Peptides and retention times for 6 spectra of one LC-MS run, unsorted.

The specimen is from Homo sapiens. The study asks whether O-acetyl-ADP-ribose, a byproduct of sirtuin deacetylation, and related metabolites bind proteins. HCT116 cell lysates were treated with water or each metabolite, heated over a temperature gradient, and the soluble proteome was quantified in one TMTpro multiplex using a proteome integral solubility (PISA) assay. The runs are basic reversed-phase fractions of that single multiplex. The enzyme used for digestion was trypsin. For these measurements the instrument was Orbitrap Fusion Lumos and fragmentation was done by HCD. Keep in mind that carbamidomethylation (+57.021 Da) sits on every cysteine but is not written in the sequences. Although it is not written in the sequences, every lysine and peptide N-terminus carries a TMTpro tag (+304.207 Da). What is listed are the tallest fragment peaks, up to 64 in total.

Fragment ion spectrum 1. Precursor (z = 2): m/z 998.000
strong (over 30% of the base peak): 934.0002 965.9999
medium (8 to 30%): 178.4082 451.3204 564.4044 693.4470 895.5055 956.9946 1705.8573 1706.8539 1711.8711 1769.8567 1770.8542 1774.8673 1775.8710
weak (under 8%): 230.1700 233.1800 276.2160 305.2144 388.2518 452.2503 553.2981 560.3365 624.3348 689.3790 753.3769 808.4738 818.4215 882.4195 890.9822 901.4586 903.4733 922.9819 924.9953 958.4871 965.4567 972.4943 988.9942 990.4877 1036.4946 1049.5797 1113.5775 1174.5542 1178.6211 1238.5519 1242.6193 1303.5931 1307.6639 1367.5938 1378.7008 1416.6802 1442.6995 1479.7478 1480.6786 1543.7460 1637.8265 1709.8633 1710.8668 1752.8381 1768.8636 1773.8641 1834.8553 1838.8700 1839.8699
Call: M(+15.99)TAEEM(+15.99)ASDELK (99%)
Annotated peaks:
305.2144,tag ion
451.3204,y1
452.2503,b1
553.2981,b2
560.3365,b3-CH4SO
564.4044,y2
624.3348,b3
689.3790,b4-CH4SO
693.4470,y3
753.3769,b4
808.4738,y4
818.4215,b5-CH4SO
882.4195,b5
895.5055,y5
965.4567,b6-CH4SO
965.9999,p-CH4SO²⁺
988.9942,p-H2O²⁺
1036.4946,b7-CH4SO
1049.5797,y7-CH4SO
1113.5775,y7
1178.6211,y8-CH4SO
1238.5519,b9-CH4SO
1242.6193,y8
1307.6639,y9-CH4SO
1367.5938,b10-CH4SO
1378.7008,y10-CH4SO
1442.6995,y10
1479.7478,y11-CH4SO
1480.6786,b11-CH4SO
1543.7460,y11
RT (min): 16.4

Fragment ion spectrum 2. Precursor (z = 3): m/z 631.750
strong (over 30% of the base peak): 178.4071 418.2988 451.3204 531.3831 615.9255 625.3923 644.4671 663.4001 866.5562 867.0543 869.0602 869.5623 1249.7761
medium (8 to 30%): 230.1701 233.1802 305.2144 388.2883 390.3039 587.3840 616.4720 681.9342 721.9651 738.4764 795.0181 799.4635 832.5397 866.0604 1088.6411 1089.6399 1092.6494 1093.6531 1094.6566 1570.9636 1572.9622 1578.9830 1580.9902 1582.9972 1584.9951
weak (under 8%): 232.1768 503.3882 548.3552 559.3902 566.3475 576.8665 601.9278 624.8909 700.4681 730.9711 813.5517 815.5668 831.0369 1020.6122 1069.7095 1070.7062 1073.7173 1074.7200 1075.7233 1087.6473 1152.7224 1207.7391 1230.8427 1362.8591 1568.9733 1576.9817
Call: LLLPGKPDK (99%)
Annotated peaks:
305.2144,tag ion
390.3039,a1
418.2988,b1
451.3204,y1
503.3882,a2
531.3831,b2
548.3552,y4²⁺
566.3475,y2
576.8665,y5²⁺
587.3840,PGK internal
615.9255,b6²⁺
616.4720,a3
625.3923,y6²⁺
644.4671,b3
663.4001,y3
681.9342,y7²⁺
700.4681,LPGK internal
721.9651,b8²⁺
738.4764,y8²⁺
799.4635,PGKPD internal
1152.7224,y5
1230.8427,b6
1249.7761,y6
1362.8591,y7
RT (min): 46.5

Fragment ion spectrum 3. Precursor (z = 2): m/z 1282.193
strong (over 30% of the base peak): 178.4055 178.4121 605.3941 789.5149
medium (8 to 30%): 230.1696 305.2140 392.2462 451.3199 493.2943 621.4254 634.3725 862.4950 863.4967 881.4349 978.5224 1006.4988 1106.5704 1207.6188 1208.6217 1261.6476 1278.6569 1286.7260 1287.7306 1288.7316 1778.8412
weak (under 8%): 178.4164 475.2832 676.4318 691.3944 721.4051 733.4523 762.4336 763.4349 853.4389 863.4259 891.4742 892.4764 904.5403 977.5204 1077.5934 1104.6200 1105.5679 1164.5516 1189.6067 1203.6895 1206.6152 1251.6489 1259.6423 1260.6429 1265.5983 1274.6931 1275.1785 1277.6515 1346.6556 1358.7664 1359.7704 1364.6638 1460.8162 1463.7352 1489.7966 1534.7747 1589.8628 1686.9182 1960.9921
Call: STPTAEDVTAPLVDEGAPGK (99%)
Annotated peaks:
305.2140,tag ion
392.2462,b1
451.3199,y1
475.2832,b2-H2O
493.2943,b2
605.3941,y3
676.4318,y4
691.3944,b4
733.4523,y5
762.4336,b5
862.4950,y6
891.4742,b6
892.4764,y15-H2O²⁺
977.5204,y7
978.5224,y17-H2O²⁺
1006.4988,b7
1105.5679,b8
1206.6152,b9
1259.6423,b10-H2O
1260.6429,b10-H2O+i
1261.6476,b10-H2O+2i
1277.6515,b10
1286.7260,y10
RT (min): 49.3

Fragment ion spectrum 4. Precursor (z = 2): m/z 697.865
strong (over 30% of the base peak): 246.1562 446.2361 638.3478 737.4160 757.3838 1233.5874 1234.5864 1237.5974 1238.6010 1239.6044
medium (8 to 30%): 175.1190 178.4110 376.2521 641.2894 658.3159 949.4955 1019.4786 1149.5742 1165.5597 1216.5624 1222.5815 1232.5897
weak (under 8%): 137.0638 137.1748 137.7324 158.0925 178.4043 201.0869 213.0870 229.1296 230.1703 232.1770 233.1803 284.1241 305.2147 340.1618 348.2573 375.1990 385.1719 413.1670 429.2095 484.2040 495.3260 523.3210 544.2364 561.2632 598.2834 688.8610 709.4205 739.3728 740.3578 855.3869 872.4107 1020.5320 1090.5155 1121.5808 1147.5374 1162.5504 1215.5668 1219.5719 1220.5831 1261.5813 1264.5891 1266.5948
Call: AFDVPDAEAR (99%)
Annotated peaks:
158.0925,y1-NH3
175.1190,y1
201.0869,AE internal
213.0870,PD internal
229.1296,y2-NH3
246.1562,y2
284.1241,PDA internal
305.2147,tag ion
348.2573,a1
375.1990,y3
376.2521,b1
413.1670,PDAE internal
429.2095,y4-NH3
446.2361,y4
484.2040,PDAEA internal
495.3260,a2
523.3210,b2
544.2364,y5-NH3
561.2632,y5
638.3478,b3
641.2894,y6-NH3
658.3159,y6
688.8610,p-H2O²⁺
709.4205,a4
737.4160,b4
739.3728,y7-H2O
740.3578,y7-NH3
757.3838,y7
855.3869,y8-NH3
872.4107,y8
949.4955,b6
1019.4786,y9
1020.5320,b7
1121.5808,a8
1149.5742,b8
RT (min): 23.4

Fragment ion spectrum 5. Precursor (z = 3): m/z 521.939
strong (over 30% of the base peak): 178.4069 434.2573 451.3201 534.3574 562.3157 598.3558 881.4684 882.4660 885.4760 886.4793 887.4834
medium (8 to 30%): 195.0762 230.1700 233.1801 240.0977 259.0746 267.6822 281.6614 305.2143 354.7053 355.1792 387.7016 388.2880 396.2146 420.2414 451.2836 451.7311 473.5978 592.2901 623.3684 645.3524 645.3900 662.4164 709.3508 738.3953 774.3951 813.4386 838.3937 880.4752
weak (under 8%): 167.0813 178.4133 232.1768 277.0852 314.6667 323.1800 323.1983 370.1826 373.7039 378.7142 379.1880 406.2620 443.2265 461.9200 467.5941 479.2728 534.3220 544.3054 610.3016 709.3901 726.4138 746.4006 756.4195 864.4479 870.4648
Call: EQM(+15.99)EQM(+15.99)K (99%)
Annotated peaks:
305.2143,tag ion
406.2620,a1
434.2573,b1
451.3201,y1
534.3220,a2
534.3574,y2-CH4SO
544.3054,b2-H2O
562.3157,b2
598.3558,y2
645.3524,b3-CH4SO
662.4164,y3-CH4SO
709.3508,b3
709.3901,y3-NH3
726.4138,y3
774.3951,b4-CH4SO
838.3937,b4
RT (min): 9.4

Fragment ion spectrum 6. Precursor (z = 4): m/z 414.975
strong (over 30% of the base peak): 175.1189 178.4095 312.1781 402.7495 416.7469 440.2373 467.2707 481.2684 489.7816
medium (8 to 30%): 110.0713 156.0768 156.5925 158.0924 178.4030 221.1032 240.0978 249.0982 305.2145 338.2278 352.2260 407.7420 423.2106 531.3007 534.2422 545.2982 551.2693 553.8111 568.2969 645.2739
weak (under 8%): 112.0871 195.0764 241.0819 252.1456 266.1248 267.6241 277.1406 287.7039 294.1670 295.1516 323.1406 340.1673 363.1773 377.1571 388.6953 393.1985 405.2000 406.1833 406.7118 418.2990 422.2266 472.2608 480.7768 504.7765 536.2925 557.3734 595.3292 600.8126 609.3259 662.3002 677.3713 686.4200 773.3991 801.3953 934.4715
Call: LREEEQQQHR (99%)
Annotated peaks:
110.0713,imm(H)
112.0871,imm(R-NH3)
156.5925,y2²⁺
158.0924,y1-NH3
175.1189,y1
266.1248,QH internal
287.7039,b2²⁺
294.1670,y2-H2O
295.1516,y2-NH3
305.2145,tag ion
312.1781,y2
340.1673,y5-NH3²⁺
352.2260,b3²⁺
407.7420,b4-H2O²⁺
416.7469,b4²⁺
418.2990,b1
422.2266,y3-H2O
423.2106,y3-NH3
440.2373,y3
472.2608,b5-H2O²⁺
481.2684,b5²⁺
536.2925,b6-H2O²⁺
545.2982,b6²⁺
551.2693,y4-NH3
557.3734,b2-NH3
568.2969,y4
600.8126,b7-NH3²⁺
609.3259,b7²⁺
686.4200,b3-NH3
RT (min): 8.3